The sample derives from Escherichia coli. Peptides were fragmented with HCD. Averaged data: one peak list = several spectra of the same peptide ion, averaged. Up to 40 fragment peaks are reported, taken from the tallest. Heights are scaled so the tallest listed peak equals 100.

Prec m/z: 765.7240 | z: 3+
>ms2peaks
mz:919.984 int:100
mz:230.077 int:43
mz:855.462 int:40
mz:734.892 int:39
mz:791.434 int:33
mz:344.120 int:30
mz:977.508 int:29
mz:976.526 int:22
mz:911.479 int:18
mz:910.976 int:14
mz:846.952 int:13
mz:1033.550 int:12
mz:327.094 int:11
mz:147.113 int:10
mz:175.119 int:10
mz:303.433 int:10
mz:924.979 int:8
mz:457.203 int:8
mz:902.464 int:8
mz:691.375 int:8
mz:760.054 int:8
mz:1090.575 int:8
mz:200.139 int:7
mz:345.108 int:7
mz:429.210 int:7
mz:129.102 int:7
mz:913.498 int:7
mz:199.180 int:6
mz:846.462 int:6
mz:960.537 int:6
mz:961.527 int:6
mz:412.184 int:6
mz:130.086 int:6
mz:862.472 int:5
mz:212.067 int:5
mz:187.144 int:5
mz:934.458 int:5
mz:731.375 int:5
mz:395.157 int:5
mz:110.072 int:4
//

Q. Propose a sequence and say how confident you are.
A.
- DNNIEQISSYKSEITELRR, 0.99

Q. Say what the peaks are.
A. 175.12 [y1], 212.07 [b2-H2O], 230.08 [b2], 327.09 [b3-NH3], 344.12 [b3], 429.21 [a4], 457.20 [b4], 691.38 [y11++], 734.89 [y12++], 760.05 [prec-NH3+++], 791.43 [y13++], 846.46 [y14-H2O++], 846.95 [y14-NH3++], 855.46 [y14++], 910.98 [y15-H2O++], 911.48 [y15-NH3++], 919.98 [y15++], 976.53 [y16++], 1033.55 [y17++], 1090.58 [y18++]

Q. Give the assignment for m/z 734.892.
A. The peak at m/z 734.892 belongs to y12++, i.e. the last 12 residues (SSYKSEITELRR), charge 2+.